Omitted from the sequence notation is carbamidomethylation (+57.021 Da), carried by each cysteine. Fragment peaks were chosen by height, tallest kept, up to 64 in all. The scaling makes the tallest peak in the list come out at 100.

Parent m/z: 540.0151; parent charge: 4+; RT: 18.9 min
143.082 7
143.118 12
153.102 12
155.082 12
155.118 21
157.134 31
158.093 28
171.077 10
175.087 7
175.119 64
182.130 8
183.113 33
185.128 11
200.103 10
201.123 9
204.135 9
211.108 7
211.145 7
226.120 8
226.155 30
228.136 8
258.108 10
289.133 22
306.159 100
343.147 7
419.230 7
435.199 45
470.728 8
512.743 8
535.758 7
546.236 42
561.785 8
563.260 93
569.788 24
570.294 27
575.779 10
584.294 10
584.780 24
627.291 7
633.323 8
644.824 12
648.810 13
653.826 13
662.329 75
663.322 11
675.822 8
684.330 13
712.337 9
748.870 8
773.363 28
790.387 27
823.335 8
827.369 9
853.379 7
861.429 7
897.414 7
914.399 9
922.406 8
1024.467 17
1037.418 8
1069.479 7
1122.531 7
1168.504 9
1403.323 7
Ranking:
- KALDEETRSHEAQVQEMR: fairly confident
PTMs: none; Chemical formula: C87H145N29O33S; Theoretical neutral mass: 2156.0280 Da; Matched intensity: 63%; Bonds covered: 8 of 17; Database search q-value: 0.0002; Protein match: Myosin-11 (MYH11, P35749); Measured neutral mass: 2156.031 Da; Order taken from the database: K1-H10
Fragment annotation: 175.119 = y1 +R | 306.159 = y2 +M | 435.199 = y3 +E | 563.260 = y4 +Q | 662.329 = y5 +V | 790.387 = y6 +Q | 861.429 = y7 +A | 584.294 = b10++ | 648.810 = b11++ +E | 684.330 = b12++ +A | 158.093 = y1-NH3 | 289.133 = y2-NH3 | 546.236 = y4-NH3 | 773.363 = y6-NH3 | 914.399 = y15-NH3++ | 182.130 = b2-H2O | 183.113 = b2-NH3 | 575.779 = b10-NH3++ | 675.822 = b12-NH3++ | 535.758 = prec-NH3++++ | 157.134 = internal AL-CO | 185.128 = internal AL | 200.103 = internal AQ | 228.136 = internal QV | 258.108 = internal QE

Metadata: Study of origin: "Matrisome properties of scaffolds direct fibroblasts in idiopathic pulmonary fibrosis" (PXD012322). Material from Homo sapiens was analysed. Conditions of this sample: clinical group: healthy. Digested with trypsin. Acquired on Q Exactive with HCD.